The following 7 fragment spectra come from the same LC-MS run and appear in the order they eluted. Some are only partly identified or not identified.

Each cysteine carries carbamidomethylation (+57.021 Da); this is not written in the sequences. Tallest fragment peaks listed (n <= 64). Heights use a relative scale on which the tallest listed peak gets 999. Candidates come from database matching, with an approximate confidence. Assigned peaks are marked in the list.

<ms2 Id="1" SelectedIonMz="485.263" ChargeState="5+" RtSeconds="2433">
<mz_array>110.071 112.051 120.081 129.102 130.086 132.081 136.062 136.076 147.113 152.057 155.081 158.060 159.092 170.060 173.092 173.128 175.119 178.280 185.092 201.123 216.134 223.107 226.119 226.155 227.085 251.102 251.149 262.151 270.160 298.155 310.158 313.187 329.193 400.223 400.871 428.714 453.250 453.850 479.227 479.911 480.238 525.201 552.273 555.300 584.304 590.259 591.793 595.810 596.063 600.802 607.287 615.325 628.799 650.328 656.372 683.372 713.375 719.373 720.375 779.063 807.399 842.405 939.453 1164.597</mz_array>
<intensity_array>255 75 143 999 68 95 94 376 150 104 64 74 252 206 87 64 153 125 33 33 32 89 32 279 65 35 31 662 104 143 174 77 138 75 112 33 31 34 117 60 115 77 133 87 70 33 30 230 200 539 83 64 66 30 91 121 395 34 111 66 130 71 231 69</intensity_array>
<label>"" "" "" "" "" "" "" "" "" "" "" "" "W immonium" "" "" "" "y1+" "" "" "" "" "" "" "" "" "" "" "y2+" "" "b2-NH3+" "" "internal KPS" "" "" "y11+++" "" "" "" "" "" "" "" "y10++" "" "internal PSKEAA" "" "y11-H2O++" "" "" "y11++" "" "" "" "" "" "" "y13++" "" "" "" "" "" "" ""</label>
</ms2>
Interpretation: WKPSKEAAVPKPSAPSRVEDSR (low, 60%); another sequence or form (low, 40%)
Probably co-isolated: YSLQAM[Oxidation]NK/2 at m/z 485.74, with y1+ = 147.11, b2+ = 251.10, y4+ = 479.23, y5+ = 607.29, y6+ = 720.38, y7+ = 807.40

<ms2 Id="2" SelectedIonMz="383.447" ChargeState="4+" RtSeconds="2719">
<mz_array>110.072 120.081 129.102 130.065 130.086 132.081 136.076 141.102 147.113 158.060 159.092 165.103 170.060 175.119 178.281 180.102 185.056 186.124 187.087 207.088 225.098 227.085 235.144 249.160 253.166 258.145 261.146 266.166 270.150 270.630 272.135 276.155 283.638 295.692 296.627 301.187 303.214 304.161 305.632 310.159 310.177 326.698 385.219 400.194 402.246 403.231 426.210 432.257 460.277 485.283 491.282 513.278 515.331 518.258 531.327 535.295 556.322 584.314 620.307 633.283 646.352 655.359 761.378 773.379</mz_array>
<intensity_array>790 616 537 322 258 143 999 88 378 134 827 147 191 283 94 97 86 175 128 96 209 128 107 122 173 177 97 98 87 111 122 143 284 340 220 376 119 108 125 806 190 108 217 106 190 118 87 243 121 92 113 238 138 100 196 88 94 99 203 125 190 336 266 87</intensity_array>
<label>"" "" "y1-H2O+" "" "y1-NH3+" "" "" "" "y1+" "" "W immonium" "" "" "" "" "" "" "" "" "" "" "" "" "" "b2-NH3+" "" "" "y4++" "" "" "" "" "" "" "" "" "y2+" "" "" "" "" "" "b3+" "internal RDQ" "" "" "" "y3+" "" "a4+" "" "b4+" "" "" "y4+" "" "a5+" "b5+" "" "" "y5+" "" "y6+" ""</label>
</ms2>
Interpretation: IRDQAWDDVERK (high, 99%)

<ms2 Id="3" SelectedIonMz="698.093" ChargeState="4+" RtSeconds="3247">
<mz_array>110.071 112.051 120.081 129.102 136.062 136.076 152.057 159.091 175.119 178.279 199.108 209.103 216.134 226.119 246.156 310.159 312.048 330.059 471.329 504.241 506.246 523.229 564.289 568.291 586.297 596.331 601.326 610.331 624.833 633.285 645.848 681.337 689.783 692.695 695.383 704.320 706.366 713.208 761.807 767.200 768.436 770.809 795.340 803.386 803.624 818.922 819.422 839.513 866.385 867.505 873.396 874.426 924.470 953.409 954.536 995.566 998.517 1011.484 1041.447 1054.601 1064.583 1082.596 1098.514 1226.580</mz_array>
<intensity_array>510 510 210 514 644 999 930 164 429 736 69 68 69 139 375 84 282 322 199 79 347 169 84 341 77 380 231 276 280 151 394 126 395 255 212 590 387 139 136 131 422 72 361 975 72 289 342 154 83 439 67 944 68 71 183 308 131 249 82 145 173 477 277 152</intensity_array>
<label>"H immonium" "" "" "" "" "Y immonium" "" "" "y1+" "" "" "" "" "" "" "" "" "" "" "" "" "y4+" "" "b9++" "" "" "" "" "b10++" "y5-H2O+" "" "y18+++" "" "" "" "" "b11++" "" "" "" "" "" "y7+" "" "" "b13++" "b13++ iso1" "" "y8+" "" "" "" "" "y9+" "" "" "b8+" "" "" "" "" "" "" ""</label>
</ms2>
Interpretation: RQQATYHLHIYPQLSSAGSQTSCR (fairly high, 90%)

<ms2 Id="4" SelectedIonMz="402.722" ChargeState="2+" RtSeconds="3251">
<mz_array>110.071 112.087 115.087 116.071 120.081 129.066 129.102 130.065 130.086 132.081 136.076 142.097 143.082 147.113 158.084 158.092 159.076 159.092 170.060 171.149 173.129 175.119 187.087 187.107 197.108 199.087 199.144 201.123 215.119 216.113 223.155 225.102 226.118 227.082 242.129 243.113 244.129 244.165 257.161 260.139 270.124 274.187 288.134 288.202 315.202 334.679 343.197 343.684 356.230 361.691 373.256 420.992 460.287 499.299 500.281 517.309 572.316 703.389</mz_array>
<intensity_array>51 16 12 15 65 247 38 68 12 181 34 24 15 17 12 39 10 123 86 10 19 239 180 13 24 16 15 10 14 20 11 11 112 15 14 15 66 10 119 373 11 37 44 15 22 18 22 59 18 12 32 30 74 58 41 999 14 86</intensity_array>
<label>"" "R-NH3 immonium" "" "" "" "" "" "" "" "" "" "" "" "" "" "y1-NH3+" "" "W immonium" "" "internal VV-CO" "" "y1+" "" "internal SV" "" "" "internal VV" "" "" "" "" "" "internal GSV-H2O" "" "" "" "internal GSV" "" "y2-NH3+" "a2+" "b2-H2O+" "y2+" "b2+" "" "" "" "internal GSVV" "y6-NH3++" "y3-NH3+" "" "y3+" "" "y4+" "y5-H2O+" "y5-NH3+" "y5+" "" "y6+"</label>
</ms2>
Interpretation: TWGSVVR (high, 99%)

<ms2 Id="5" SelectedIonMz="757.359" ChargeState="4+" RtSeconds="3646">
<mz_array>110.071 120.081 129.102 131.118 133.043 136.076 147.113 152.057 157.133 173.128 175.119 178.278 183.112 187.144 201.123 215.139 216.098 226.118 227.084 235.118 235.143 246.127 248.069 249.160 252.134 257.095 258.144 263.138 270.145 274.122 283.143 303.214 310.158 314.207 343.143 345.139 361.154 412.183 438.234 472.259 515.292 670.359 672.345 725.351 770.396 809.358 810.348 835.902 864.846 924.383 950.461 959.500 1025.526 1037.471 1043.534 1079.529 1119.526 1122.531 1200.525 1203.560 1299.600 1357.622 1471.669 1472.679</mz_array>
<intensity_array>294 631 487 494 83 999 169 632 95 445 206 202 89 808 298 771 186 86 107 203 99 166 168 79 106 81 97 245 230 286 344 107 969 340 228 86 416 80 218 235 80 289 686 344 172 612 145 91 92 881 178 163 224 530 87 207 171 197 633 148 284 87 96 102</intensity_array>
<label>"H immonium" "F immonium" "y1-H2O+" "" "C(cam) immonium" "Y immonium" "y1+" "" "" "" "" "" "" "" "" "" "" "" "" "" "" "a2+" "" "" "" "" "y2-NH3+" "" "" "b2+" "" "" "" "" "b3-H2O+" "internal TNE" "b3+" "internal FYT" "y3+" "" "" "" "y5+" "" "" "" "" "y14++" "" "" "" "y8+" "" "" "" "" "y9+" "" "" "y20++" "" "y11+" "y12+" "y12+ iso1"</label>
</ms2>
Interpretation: LCSLFYTNEEVAKNTHCSSLPHYQK (fairly high, 90%)

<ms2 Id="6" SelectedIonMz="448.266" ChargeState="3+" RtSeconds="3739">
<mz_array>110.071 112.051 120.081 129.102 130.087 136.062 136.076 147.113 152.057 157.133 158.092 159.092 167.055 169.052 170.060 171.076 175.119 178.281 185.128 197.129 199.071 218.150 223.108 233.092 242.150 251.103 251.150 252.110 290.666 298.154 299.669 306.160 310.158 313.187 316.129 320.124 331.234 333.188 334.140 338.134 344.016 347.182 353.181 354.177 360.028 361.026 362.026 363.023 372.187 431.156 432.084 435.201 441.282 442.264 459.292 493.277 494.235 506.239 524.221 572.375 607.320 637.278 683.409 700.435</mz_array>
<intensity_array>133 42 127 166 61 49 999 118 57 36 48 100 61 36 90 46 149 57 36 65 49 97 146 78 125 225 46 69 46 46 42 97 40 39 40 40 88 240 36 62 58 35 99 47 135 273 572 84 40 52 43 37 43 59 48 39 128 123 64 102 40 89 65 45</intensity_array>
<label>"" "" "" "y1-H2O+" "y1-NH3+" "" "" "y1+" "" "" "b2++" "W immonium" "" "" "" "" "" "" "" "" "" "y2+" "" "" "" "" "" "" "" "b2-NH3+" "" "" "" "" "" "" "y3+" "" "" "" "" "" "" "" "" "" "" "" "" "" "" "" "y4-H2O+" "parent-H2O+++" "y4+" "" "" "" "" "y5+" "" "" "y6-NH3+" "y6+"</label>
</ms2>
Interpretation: WKGGTLQIQLAK (fairly high, 90%)

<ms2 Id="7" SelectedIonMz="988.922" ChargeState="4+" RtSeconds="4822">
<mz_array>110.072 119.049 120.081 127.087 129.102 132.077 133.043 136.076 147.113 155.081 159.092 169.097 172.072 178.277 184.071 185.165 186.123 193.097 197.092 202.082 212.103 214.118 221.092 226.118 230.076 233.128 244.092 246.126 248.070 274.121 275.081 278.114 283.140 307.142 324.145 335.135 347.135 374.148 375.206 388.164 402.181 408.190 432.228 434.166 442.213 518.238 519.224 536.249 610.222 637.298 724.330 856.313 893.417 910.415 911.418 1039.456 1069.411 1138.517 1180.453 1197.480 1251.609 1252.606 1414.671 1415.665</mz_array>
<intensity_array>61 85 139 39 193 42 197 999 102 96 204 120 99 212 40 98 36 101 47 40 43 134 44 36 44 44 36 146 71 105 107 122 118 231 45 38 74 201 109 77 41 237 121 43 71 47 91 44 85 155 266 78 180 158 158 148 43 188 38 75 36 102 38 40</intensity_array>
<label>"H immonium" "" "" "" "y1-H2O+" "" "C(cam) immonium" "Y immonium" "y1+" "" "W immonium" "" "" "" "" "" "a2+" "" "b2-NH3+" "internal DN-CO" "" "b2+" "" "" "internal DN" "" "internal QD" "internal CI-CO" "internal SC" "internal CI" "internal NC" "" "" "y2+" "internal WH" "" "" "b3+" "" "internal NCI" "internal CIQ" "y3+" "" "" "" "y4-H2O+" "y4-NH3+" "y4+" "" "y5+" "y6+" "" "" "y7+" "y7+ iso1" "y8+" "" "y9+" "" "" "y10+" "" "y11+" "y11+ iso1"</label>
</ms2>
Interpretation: VNCIQWHQDNDCLYSCSDDKYIVEWSTQTCK (fairly high, 90%)

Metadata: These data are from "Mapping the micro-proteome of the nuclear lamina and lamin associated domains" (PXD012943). Organism: Mus musculus. Protease used: trypsin. Instrument: LTQ Orbitrap (fragmentation by HCD).